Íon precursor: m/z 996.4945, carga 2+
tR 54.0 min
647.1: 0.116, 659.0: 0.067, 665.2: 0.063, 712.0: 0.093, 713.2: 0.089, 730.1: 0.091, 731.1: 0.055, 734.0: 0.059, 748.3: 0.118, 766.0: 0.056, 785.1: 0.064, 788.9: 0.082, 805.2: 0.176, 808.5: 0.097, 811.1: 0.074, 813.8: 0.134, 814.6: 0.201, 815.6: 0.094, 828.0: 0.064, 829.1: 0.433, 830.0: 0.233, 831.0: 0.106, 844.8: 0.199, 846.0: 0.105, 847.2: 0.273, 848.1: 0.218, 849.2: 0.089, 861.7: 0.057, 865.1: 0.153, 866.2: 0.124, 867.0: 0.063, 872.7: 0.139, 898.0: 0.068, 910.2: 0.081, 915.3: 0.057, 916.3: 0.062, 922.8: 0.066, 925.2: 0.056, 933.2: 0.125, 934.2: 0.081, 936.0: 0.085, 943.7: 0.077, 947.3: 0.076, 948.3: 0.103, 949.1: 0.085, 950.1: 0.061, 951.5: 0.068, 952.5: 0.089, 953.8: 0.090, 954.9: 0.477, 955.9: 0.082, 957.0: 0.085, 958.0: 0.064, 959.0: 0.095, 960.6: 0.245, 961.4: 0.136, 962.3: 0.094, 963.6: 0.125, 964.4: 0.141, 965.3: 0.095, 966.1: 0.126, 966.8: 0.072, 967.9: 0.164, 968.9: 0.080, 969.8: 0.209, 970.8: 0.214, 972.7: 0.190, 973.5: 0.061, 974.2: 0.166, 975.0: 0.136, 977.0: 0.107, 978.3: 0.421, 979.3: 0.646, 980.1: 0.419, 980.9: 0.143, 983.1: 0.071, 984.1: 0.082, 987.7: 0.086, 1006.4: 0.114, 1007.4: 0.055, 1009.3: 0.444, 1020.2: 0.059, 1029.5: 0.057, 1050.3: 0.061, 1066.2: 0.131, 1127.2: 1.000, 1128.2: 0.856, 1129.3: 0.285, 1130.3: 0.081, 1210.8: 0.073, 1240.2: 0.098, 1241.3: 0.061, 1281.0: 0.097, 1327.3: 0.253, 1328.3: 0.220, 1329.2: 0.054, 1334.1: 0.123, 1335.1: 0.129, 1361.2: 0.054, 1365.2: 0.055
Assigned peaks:
916.3  y8
1127.2  y10 +PN
1240.2  y11 +I
1327.3  y12 +S
922.8  y17^2+
665.2  b6
865.1  b8 +SI
647.1  b6-H2O
734.0  b7-H2O
847.2  b8-H2O
1128.2  y10 M+1
1241.3  y11 M+1
1328.3  y12 M+1
Match: FTDTTVSIPNQGVQGWNK [90%]
Modifications: none
Elemental formula: C88H134N24O29
Calculated mass: 1990.9749 Da
Precursor mass error: -0.2 ppm
Bond coverage: 5 of 17
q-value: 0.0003
Order not fixed by the main ion series: T2-V6, P9-N10, Q11-K18

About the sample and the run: Cleavage enzyme: trypsin. Dissociation method: CID. Expect fragment mass errors of up to 0.5 m/z.